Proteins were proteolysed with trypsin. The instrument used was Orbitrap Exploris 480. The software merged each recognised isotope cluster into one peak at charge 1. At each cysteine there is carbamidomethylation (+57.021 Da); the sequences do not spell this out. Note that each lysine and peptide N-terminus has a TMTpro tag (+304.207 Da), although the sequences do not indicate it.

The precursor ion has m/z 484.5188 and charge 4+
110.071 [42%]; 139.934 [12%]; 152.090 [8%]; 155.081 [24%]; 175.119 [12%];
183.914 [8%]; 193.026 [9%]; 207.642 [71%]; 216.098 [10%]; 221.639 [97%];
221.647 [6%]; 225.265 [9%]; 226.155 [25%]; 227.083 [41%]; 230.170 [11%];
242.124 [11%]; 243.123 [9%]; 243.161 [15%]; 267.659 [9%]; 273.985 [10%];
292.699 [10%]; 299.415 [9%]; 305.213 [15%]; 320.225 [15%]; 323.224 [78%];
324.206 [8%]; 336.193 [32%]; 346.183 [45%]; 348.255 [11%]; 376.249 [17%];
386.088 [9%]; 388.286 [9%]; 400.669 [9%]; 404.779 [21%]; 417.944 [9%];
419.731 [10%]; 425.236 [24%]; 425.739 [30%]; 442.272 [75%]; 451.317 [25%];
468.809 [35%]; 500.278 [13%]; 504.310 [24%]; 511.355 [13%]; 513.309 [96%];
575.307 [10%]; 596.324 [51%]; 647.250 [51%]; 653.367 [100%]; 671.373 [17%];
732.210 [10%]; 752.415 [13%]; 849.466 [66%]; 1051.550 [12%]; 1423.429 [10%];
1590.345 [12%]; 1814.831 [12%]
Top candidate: HAASLTGGSPGVLHGNR [0.99]
Modifications: only the fixed ones | Formula: C76[13C]7H136N26[15N]2O25 | Calculated mass: 1934.0407 Da | Mass error: +2.8 ppm | Share of listed intensity explained: 51% | Bond coverage: 10 of 16 | Precursor neutral mass: 1934.046 Da
Fragment annotation:
110.071 [42%] "imm. H"; 139.934 [12%] "unassigned"; 152.090 [8%] "unassigned"; 155.081 [24%] "internal PG"; 175.119 [12%] "y_1+";
183.914 [8%] "unassigned"; 193.026 [9%] "unassigned"; 207.642 [71%] "unassigned"; 216.098 [10%] "internal TGG"; 221.639 [97%] "b_1++";
221.647 [6%] "unassigned"; 225.265 [9%] "unassigned"; 226.155 [25%] "unassigned"; 227.083 [41%] "unassigned"; 230.170 [11%] "unassigned";
242.124 [11%] "y_4++"; 243.123 [9%] "unassigned"; 243.161 [15%] "unassigned"; 267.659 [9%] "unassigned"; 273.985 [10%] "unassigned";
292.699 [10%] "unassigned"; 299.415 [9%] "unassigned"; 305.213 [15%] "tag ion"; 320.225 [15%] "unassigned"; 323.224 [78%] "unassigned";
324.206 [8%] "unassigned"; 336.193 [32%] "b_4++"; 346.183 [45%] "y_3+"; 348.255 [11%] "unassigned"; 376.249 [17%] "unassigned";
386.088 [9%] "unassigned"; 388.286 [9%] "unassigned"; 400.669 [9%] "unassigned"; 404.779 [21%] "unassigned"; 417.944 [9%] "unassigned";
419.731 [10%] "unassigned"; 425.236 [24%] "y_8++"; 425.739 [30%] "unassigned"; 442.272 [75%] "b_1+"; 451.317 [25%] "unassigned";
468.809 [35%] "unassigned"; 500.278 [13%] "b_8++"; 504.310 [24%] "unassigned"; 511.355 [13%] "unassigned"; 513.309 [96%] "b_2+";
575.307 [10%] "unassigned"; 596.324 [51%] "y_5+"; 647.250 [51%] "unassigned"; 653.367 [100%] "b_4-H2O+"; 671.373 [17%] "b_4+";
732.210 [10%] "unassigned"; 752.415 [13%] "y_7+"; 849.466 [66%] "y_8+"; 1051.550 [12%] "unassigned"; 1423.429 [10%] "unassigned";
1590.345 [12%] "unassigned"; 1814.831 [12%] "unassigned"